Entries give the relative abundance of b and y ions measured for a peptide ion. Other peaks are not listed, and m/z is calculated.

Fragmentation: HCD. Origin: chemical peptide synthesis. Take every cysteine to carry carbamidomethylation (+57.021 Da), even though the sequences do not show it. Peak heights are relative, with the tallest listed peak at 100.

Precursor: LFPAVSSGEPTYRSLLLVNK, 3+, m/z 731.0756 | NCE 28
- 147.113 / 4 [y_1]
- 261.156 / 36 [y_2]
- 261.160 / 36 [b_2]
- 358.213 / 1 [b_3]
- 360.224 / 8 [y_3]
- 429.250 / 3 [b_4]
- 473.308 / 4 [y_4]
- 528.318 / 4 [b_5]
- 586.392 / 1 [y_5]
- 652.390 / 13 [y_11²⁺]
- 702.382 / 1 [b_7]
- 716.912 / 3 [y_12²⁺]
- 745.422 / 16 [y_13²⁺]
- 788.938 / 29 [y_14²⁺]
- 832.454 / 100 [y_15²⁺]
- 881.989 / 74 [y_16²⁺]
- 917.507 / 36 [y_17²⁺]
- 966.033 / 85 [y_18²⁺]
- 966.035 / 85 [b_18²⁺]
- 1303.773 / 6 [y_11]

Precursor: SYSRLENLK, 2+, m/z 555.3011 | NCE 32
- 147.113 / 89 [y_1]
- 251.103 / 19 [b_2]
- 260.197 / 29 [y_2]
- 304.164 / 1 [b_5²⁺]
- 338.135 / 2 [b_3]
- 368.685 / 3 [b_6²⁺]
- 374.240 / 19 [y_3]
- 386.737 / 1 [y_6²⁺]
- 425.706 / 12 [b_7²⁺]
- 430.253 / 6 [y_7²⁺]
- 482.248 / 5 [b_8²⁺]
- 494.236 / 12 [b_4]
- 503.282 / 9 [y_4]
- 511.785 / 10 [y_8²⁺]
- 607.320 / 6 [b_5]
- 616.366 / 6 [y_5]
- 736.362 / 38 [b_6]
- 772.468 / 2 [y_6]
- 850.405 / 100 [b_7]
- 859.500 / 20 [y_7]
- 963.489 / 41 [b_8]
- 1022.563 / 1 [y_8]

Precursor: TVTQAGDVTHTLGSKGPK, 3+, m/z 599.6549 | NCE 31
- 147.113 / 12 [y_1]
- 201.123 / 37 [b_2]
- 244.166 / 6 [y_2]
- 301.187 / 14 [y_3]
- 302.171 / 4 [b_3]
- 430.230 / 2 [b_4]
- 462.767 / 6 [y_9²⁺]
- 501.267 / 2 [b_5]
- 513.291 / 5 [y_10²⁺]
- 516.314 / 2 [y_5]
- 558.288 / 2 [b_6]
- 562.825 / 6 [y_11²⁺]
- 573.336 / 11 [y_6]
- 620.338 / 4 [y_12²⁺]
- 641.325 / 4 [b_13²⁺]
- 648.849 / 26 [y_13²⁺]
- 673.315 / 3 [b_7]
- 684.367 / 73 [y_14²⁺]
- 686.420 / 8 [y_7]
- 748.397 / 13 [y_15²⁺]
- 748.889 / 5 [b_15²⁺]
- 772.384 / 7 [b_8]
- 777.400 / 4 [b_16²⁺]
- 787.467 / 10 [y_8]
- 798.921 / 100 [y_16²⁺]
- 848.455 / 4 [y_17²⁺]
- 924.526 / 9 [y_9]
- 1025.574 / 10 [y_10]
- 1124.642 / 3 [y_11]
- 1296.691 / 4 [y_13]
- 1367.728 / 5 [y_14]